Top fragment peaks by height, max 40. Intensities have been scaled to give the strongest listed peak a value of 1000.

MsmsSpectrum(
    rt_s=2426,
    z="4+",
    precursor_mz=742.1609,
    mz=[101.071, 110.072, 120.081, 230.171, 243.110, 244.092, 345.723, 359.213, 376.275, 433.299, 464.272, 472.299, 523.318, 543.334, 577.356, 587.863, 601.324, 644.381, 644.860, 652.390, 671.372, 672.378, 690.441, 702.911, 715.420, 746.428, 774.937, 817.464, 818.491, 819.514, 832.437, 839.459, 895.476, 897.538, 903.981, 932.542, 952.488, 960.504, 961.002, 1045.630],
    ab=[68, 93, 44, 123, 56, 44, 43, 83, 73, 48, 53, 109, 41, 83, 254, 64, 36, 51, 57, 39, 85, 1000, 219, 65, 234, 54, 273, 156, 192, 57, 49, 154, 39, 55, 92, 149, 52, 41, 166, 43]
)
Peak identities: y_1 (376.275); y_5 (817.464); y_6++ (587.863); y_7++ (652.390); y_8++ (702.911); y_9++ (746.428); y_10++ (774.937); y_11++ (839.459); y_12++ (903.981); y_13++ (961.002); b_2 (464.272); b_3 (577.356); b_4 (690.441); b_6 (932.542); b_7 (1045.630); y_13-NH3++ (952.488); internal-QN (243.110); internal-NE (244.092); imm(Q) (101.071); cleaved tag (230.171)
Sequence: (tmt)-AYLLQNLNEEGSTEK(tmt)PSQEK(tmt) (very high)
Modifications: a TMT 6/10/11-plex tag on the N-terminus, a TMT 6/10/11-plex tag on K15 and a TMT 6/10/11-plex tag on K20; Calculated monoisotopic mass: 2964.6013 Da; Matched intensity: 47%; Cleavages seen: 14 of 19; Residues the ladder does not order: A1-Y2, Q5-N6, P16-E19

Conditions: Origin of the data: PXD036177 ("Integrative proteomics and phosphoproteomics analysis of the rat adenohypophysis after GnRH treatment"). This sample is of Rattus norvegicus origin. Experimental condition: material: adenohypophysis; multiplexed conditions: negative control and GnRH (gonadorelin) treated. Proteins were cut into peptides with trypsin. Instrument: Q Exactive HF; fragmentation: HCD.